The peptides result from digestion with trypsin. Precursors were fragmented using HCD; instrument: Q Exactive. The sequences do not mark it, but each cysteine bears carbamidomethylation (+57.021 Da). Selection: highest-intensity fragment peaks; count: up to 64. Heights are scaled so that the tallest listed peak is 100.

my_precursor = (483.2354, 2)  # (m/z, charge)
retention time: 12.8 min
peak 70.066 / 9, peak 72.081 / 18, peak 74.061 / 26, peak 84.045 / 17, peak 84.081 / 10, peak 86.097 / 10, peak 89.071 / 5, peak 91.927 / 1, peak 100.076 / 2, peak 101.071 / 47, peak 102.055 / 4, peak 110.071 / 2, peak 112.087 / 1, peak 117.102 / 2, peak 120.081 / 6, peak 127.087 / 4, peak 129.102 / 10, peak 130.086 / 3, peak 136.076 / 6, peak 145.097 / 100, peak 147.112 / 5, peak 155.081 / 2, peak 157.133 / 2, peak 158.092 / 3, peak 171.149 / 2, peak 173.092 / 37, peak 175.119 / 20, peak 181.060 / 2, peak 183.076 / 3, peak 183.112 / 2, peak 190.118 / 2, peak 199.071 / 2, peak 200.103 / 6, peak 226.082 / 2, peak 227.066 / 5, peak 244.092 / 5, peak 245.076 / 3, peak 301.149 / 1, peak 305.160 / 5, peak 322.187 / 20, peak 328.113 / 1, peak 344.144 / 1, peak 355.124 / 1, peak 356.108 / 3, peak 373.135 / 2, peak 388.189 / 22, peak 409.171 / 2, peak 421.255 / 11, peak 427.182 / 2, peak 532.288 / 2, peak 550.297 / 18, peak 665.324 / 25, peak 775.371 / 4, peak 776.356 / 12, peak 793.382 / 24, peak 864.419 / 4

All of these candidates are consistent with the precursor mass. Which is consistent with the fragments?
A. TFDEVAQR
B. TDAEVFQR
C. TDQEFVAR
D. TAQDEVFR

TAQDEVFR, labeled D. The b and y ion matches total 2 for A, 2 for B, 2 for C and 9 for D.

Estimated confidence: good, 90%
Peak annotations: {"immonium V": 72.081, "a1+": 74.061, "immonium E-H2O": 84.045, "immonium Q": 101.071, "immonium E": 102.055, "immonium R-NH3": 112.087, "immonium F": 120.081, "a2+": 145.097, "b2-H2O+": 155.081, "y1-NH3+": 158.092, "b2+": 173.092, "y1+": 175.119, "int(AQ)": 200.103, "int(DE-H2O)": 227.066, "int(QD)": 244.092, "int(DE)": 245.076, "b3+": 301.149, "y2-NH3+": 305.160, "y2+": 322.187, "int(DEV)": 344.144, "int(QDE-H2O)": 355.124, "int(QDE)": 373.135, "y6-H2O++": 388.189, "y3+": 421.255, "y4-H2O+": 532.288, "y4+": 550.297, "y5+": 665.324, "y6-H2O+": 775.371, "y6-NH3+": 776.356, "y6+": 793.382, "y7+": 864.419}